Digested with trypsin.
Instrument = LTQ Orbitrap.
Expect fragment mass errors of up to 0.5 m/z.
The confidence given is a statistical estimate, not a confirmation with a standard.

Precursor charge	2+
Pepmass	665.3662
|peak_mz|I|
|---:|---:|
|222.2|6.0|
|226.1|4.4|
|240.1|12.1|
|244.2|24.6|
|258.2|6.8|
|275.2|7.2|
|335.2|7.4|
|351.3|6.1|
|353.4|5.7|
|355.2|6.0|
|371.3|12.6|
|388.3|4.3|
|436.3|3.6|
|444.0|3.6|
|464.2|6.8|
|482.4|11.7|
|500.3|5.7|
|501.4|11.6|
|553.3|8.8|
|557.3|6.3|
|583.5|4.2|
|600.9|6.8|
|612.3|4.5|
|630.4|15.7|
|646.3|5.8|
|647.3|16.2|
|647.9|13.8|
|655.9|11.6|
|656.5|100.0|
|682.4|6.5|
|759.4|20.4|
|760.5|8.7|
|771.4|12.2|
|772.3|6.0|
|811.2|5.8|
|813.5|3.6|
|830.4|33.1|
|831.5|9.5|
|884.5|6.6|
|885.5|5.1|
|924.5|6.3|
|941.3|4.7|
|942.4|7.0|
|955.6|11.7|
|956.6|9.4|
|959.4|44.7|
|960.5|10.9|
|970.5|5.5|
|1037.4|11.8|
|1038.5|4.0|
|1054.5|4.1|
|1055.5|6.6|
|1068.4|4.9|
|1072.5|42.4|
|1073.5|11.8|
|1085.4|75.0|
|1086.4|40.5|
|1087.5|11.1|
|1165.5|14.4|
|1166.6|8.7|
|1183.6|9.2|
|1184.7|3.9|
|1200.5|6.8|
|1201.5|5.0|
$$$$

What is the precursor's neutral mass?
Neutral mass: 1328.718 Da; formula: (m/z − 1.00728) × 2.

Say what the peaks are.
275.2 y_2 +QK, 388.3 y_3 +L, 501.4 y_4 +L, 630.4 y_5 +E, 759.4 y_6 +E, 830.4 y_7 +A, 959.4 y_8 +E, 1072.5 y_9 +I, 600.9 y_10²⁺ +K, 371.3 b_3 +EKI, 500.3 b_4 +E, 1183.6 b_10, 612.3 y_5-H2O, 813.5 y_7-NH3, 240.1 b_2-H2O, 482.4 b_4-H2O, 553.3 b_5-H2O, 682.4 b_6-H2O, 924.5 b_8-H2O, 656.5 p-H2O²⁺, 760.5 y_6 isotope, 831.5 y_7 isotope, 960.5 y_8 isotope, 1073.5 y_9 isotope, 1184.7 b_10 isotope

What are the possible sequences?
EKIEAEELLQK, 99%

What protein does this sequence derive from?
Eukaryotic translation initiation factor 3 subunit A (Os01g0120800, Q0JR43), residues 628 to 638.